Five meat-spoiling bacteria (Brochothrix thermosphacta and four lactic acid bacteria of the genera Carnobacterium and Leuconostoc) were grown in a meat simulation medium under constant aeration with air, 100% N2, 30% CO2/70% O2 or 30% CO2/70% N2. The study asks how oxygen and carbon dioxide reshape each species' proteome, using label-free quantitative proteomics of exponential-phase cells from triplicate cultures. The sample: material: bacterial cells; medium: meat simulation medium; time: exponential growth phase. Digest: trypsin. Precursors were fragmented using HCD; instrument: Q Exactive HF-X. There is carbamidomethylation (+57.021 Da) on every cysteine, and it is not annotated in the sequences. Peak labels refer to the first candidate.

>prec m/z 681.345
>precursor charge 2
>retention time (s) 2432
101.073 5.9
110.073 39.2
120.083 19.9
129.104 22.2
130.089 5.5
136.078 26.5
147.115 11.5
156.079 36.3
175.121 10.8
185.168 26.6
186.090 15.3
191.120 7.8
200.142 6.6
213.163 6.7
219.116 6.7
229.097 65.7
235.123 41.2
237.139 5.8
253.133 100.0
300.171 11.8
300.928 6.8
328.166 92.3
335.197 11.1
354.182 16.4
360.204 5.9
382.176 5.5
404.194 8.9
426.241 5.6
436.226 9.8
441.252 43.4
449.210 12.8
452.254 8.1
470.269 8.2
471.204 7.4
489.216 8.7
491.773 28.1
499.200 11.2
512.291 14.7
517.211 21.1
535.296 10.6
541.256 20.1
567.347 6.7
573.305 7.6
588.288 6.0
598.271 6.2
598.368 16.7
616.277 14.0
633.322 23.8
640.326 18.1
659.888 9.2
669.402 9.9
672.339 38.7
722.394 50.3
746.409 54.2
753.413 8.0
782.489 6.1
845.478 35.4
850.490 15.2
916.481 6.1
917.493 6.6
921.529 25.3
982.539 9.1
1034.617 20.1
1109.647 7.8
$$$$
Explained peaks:
y1 175.12
y4 360.20
y6 633.32
y7 746.41
y8 845.48
y9 982.54
y9++ 491.77
y10++ 573.31
b4 517.21
b5 616.28
b4-H2O 499.20
b5-H2O 598.27
a4 489.22
a5 588.29
precursor-H2O++ 672.34
int(AGG) 186.09
imm. H 110.07
imm. Y 136.08
Top candidate: ESYHVICLAGGR
Assignment confidence: 99%
Alternative assignments: -
PTMs: only the fixed ones
Theoretical neutral mass: 1360.6558 Da
Matched intensity: 29%
Measured neutral mass: 1360.675 Da